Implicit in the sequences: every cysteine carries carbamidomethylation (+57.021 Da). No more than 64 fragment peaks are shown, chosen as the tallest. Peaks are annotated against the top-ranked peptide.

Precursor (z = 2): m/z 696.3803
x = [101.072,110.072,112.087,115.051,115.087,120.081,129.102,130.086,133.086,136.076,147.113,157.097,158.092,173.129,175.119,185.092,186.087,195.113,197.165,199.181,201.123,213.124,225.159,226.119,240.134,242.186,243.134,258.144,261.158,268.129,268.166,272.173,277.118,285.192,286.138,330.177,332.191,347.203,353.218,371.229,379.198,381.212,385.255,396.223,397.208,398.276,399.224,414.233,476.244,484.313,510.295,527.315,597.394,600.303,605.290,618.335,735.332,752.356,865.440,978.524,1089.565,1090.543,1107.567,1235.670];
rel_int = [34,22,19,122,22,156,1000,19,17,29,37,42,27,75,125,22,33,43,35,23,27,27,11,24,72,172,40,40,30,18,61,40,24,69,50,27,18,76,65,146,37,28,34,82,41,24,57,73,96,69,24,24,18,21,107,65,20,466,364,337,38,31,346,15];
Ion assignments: y1 +R at 175.119, y3 +TA at 347.203, y4 +E at 476.244, y5 +E at 605.290, y6 +F at 752.356, y7 +I at 865.440, y8 +L at 978.524, y9 +E at 1107.567, y10 +K at 1235.670, y10++ at 618.335, b1 +[Carbamyl]-L at 157.097, b2 +K at 285.192, b3 +E at 414.233, b4 +L at 527.315, y1-NH3 at 158.092, y3-NH3 at 330.177, y6-NH3 at 735.332, y9-H2O at 1089.565, y9-NH3 at 1090.543, b2-NH3 at 268.166, b3-H2O at 396.223, b3-NH3 at 397.208, b4-NH3 at 510.295, a1 at 129.102, internal KE-H2O at 240.134, internal EL at 243.134, internal KE at 258.144, internal IF at 261.158, internal FE at 277.118, internal KEL-H2O at 353.218, internal KEL at 371.229, internal KELI at 484.313, R-NH3 immonium at 112.087, F immonium at 120.081
Shortlist: {"[Carbamyl]-LKELIFEETAR": "99%"}
Monoisotopic mass: 1390.7456 Da; Explained intensity: 79%; Bond coverage: 9 of 10; Source protein: Mitogen-activated protein kinase 1 (MAPK1, P28482); Location: 343-353; Measured neutral mass: 1390.746 Da

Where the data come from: The analysed material came from Homo sapiens. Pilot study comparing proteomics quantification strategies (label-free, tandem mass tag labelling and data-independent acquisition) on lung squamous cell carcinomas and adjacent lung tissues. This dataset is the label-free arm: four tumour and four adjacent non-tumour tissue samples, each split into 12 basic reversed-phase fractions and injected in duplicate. Experimental condition: material: lung tissue; clinical group: lung squamous cell carcinoma tumor; method: label-free LC-MS/MS, Q Exactive, basic reversed-phase fractionation; fraction: bRPLC fraction 06. Digestion was done with trypsin. Fragmentation: HCD.